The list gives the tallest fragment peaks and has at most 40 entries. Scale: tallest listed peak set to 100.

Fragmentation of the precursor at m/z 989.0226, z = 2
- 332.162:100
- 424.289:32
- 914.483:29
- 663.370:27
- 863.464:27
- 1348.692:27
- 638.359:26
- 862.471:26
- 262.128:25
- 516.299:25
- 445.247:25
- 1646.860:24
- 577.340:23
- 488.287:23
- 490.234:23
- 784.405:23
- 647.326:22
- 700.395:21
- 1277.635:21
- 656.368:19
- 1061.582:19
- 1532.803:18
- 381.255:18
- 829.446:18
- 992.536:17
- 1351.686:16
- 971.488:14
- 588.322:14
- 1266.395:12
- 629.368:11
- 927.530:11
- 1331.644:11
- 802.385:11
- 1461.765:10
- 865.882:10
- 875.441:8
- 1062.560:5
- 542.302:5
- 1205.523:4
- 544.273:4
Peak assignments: {"663.37": "y6+", "862.47": "y8+", "1277.64": "y12+", "1348.69": "y13+", "1461.77": "y14+", "1532.80": "y15+", "332.16": "b3+", "445.25": "b4+", "629.37": "b6+", "700.40": "b7+", "829.45": "b8+", "1331.64": "y13-NH3+"}
Potential peptides:
1. M[Oxidation]LALALAESAQQASTQSLK (confidence 0.90)
Modifications: oxidation on M1; Elemental formula: C83H145N23O30S; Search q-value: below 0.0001; Species: Homo sapiens; Measured neutral mass: 1976.031 Da; Residues whose order the peaks leave open: M1-A3, S9-Q11, Q12-A13, S14-K19

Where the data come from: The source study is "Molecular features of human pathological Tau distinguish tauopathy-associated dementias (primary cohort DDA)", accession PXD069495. The specimen is from Homo sapiens. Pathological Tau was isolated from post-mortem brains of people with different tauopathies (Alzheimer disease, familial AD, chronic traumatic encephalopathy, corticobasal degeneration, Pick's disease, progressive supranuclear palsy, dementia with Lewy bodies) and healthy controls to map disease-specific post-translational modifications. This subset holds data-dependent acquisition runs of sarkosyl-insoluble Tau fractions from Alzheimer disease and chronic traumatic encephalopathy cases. Digestion: trypsin. Analysis was carried out on timsTOF Pro.